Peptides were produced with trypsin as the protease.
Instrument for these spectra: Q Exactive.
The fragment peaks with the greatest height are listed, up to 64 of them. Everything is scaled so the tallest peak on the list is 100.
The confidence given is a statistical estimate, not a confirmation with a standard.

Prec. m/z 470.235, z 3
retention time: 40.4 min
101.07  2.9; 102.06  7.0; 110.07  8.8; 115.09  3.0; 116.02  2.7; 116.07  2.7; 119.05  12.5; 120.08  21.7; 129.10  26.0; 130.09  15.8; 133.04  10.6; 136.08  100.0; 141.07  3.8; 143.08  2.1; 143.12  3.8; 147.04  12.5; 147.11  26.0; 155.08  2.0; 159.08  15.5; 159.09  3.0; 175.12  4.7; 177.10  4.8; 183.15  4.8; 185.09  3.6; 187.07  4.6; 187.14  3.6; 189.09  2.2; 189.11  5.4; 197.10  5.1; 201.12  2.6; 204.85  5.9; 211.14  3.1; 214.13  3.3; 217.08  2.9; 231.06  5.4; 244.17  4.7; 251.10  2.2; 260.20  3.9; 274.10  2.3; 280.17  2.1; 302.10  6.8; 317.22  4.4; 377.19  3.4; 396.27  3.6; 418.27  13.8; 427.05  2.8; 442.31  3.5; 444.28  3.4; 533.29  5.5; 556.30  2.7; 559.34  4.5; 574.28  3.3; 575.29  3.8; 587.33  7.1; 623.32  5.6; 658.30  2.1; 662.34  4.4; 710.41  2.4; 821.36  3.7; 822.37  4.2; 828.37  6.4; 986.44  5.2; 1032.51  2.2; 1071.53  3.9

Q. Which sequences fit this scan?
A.
- YGRPLC(cam)EDTGIK - confident

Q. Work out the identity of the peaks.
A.
mz,ion
102.06,E immonium
129.10,y(1)-H2O+
130.09,y(1)-NH3+
133.04,C(cam) immonium
136.08,Y immonium
141.07,internal TG-H2O
147.11,y(1)+
159.08,internal TG
183.15,internal PL-CO
189.09,internal DT-CO
201.12,y(4)-NH3++
211.14,internal PL
214.13,internal GR
217.08,internal DT
260.20,y(2)+
274.10,internal DTG
317.22,y(3)+
377.19,b(3)+
418.27,y(4)+
533.29,y(5)+
559.34,a(5)+
587.33,b(5)+
623.32,y(11)++
662.34,y(6)+
822.37,y(7)+
1032.51,y(9)+